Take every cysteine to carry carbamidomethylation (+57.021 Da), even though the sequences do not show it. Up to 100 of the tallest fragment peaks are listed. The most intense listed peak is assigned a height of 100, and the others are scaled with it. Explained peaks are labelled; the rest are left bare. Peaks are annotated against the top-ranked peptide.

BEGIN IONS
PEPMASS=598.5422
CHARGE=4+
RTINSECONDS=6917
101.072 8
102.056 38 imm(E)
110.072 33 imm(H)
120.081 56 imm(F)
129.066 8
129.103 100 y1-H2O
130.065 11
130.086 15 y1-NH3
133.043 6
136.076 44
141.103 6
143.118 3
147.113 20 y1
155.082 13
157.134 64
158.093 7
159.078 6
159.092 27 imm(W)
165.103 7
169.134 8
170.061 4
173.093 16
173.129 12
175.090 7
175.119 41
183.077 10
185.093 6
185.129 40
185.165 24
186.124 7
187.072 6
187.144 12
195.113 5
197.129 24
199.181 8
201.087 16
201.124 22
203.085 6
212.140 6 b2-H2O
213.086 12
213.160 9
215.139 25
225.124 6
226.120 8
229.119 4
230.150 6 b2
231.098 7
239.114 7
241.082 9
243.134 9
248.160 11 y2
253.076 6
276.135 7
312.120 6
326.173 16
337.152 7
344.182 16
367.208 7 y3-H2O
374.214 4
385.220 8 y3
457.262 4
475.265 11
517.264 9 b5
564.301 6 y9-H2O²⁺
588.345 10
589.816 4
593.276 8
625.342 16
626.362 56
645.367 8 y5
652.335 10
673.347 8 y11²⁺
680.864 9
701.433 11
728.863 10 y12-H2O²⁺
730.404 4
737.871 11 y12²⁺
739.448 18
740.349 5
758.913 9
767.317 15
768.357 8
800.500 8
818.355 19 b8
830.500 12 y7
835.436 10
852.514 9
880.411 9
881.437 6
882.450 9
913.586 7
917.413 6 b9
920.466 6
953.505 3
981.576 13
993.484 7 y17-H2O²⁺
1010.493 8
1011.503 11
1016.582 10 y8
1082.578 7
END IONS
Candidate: KTTGEEN[+0.9840]GVEAEEWGKFLHTK
Posterior probability: 0.99
Modified residues: deamidation on N7 | Bond coverage: 11 of 20 | Source protein: Dynamin-1-like protein (DNM1L, O00429) | Protein's organism: Homo sapiens | Neutral mass: 2390.140 Da | Stretches of unproven order: K1-T2, T3-E5, E6-G8, A11-E13, G15-K16, F17-L18

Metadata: Sample origin: Homo sapiens. Protein digestion was performed with trypsin. The method of fragmentation was HCD.